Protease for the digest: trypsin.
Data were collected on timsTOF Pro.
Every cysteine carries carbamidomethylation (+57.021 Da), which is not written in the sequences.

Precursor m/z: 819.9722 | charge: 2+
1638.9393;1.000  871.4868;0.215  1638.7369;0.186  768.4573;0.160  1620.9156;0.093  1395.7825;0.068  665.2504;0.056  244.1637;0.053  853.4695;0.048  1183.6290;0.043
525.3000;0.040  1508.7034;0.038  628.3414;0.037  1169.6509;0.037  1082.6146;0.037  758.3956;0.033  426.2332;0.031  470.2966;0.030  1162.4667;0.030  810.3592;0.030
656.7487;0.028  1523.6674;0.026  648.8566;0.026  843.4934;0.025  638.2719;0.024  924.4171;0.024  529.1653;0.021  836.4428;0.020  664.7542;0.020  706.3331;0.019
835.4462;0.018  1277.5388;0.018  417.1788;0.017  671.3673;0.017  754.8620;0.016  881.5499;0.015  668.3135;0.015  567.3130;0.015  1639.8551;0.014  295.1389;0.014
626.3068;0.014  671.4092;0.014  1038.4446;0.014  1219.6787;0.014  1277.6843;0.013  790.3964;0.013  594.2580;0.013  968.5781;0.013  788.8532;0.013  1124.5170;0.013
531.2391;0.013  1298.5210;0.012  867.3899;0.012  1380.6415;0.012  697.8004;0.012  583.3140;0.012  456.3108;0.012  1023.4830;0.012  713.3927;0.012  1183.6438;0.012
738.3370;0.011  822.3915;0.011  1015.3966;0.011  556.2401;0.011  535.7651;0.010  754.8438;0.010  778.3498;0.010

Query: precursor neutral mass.
Taking the proton mass 1.00728 off the m/z and then multiplying by 2 gives 1637.930 Da.

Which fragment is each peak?
y2 +PK: 244.1637
y4 +LV: 456.3108
y6 +SQ: 671.4092
y7 +P: 768.4573
y8 +I: 881.5499
y9 +S: 968.5781
y10 +N: 1082.6146
y11 +S: 1169.6509
b4: 470.2966
b6 +SN: 671.3673
b7 +S: 758.3956
b8 +I: 871.4868
b11 +PSQ: 1183.6290
b12^2+ +L: 648.8566
b13 +V: 1395.7825
b8-H2O: 853.4695
b11-H2O^2+: 583.3140
a8: 843.4934
parent: 1638.9393
int(IPSQ): 426.2332
int(PSQLV): 525.3000

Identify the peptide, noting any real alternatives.
KVELSNSIPSQLVPK
Confidence in the match: firm

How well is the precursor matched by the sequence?
Computed m/z 819.9749, giving -3.3 ppm error.

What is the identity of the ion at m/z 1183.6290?
m/z 1183.6290 = b11; the first 11 residues (KVELSNSIPSQ), charge 1+.

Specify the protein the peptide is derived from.
Complement C5 isoform X1 (c5, A0A1S3PRG9, Salmo salar), residues 971 to 985; the same sequence is also encoded elsewhere (other genes: 1).